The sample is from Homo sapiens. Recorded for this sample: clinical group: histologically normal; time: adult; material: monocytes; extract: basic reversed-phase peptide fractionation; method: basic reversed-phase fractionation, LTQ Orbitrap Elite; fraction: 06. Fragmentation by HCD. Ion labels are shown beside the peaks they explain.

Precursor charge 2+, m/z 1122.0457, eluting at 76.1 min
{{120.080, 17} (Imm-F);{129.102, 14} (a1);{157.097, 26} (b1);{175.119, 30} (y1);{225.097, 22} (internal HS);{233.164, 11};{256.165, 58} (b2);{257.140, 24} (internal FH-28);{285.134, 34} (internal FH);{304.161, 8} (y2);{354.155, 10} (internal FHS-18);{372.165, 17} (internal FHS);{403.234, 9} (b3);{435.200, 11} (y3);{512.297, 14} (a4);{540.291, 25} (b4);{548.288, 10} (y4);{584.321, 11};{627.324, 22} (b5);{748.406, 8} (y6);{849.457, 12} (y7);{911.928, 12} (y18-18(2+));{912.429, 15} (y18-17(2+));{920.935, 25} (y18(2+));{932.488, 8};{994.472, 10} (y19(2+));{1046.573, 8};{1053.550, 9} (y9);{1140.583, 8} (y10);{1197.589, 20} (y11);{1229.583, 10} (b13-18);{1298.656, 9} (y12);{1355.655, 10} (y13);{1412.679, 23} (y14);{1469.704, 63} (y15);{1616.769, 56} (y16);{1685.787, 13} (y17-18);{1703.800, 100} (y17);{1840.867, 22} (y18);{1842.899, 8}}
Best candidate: [+43.0058]-LVFHSFGGGTGSGFTSLLMER
Estimated probability: 99%
Theoretical neutral mass: 2242.0841 Da
Mass error: -3.2 ppm
Explained intensity: 94%
Cleavages seen: 18 of 20
Order not shown by the fragments: G13-F14, S16-L17